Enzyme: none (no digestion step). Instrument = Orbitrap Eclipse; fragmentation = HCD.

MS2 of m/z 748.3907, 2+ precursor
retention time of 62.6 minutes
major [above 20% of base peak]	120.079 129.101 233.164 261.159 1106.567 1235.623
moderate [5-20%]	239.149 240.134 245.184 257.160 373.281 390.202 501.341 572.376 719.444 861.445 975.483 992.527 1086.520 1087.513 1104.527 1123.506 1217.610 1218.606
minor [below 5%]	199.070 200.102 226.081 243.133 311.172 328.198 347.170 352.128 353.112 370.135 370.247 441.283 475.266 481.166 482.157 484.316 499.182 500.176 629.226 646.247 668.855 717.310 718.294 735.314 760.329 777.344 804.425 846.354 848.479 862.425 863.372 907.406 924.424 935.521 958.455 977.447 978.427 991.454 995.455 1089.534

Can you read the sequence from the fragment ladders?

The precursor appears at m/z 748.3907 with charge 2+; its neutral mass is 1494.767 Da.

The y series is read from the C-terminus and starts from water plus a proton (19.018):
y2 245.184: +226.166 = maybe L/I + L/I
y3 373.281: +128.097 = K
y4 501.341: +128.060 = Q
y5 572.376: +71.035 = A
y6 719.444: +147.068 = F
y7 848.479: +129.035 = E
y8 935.521: +87.042 = S
y9 992.527: +57.006 = G
y10 1106.567: +114.040 = N
y11 1235.623: +129.056 = E
From the end of the y ladder to the whole peptide (MH+): 260.15 = a mass that would fit F + L/I

b ions: N-terminus first, starting mass one proton (1.007):
b2 261.159: +260.152 = a mass that would fit F + L/I
b3 390.202: +129.043 = E
b 777.344: +387.142 = an unresolved gap
b 924.424: +147.080 = F
b 995.455: +71.031 = A
b 1123.506: +128.051 = Q
Subtract the last b ion from the whole peptide (MH+, less water): 354.26 = an unresolved gap

Partial sequence: <gap 260.152>ENGSEFAQK<gap 226.166>.

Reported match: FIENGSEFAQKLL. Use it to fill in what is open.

- FI: calculated 260.152, observed 260.152
- LL: calculated 226.168, observed 226.166
Total: 1494.772 Da calculated, 1494.767 Da from the precursor.

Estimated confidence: near certain
Peaks accounted for: immonium F at 120.079, int(AQ) at 200.102, a2 at 233.164, int(IE) at 243.133, y2 at 245.184, int(QK) at 257.160, b2 at 261.159, int(AQK) at 328.198, int(FAQ) at 347.170, int(QKL) at 370.247, y3 at 373.281, b3 at 390.202, int(AQKL) at 441.283, int(FAQK) at 475.266, y4-NH3 at 484.316, y4 at 501.341, y5 at 572.376, y6 at 719.444, b7-NH3 at 760.329, b7 at 777.344, y7 at 848.479, b8 at 924.424, y8 at 935.521, b9-H2O at 977.447, b9-NH3 at 978.427, y9 at 992.527, b9 at 995.455, y10 at 1106.567, b10 at 1123.506, y11-H2O at 1217.610, y11-NH3 at 1218.606, y11 at 1235.623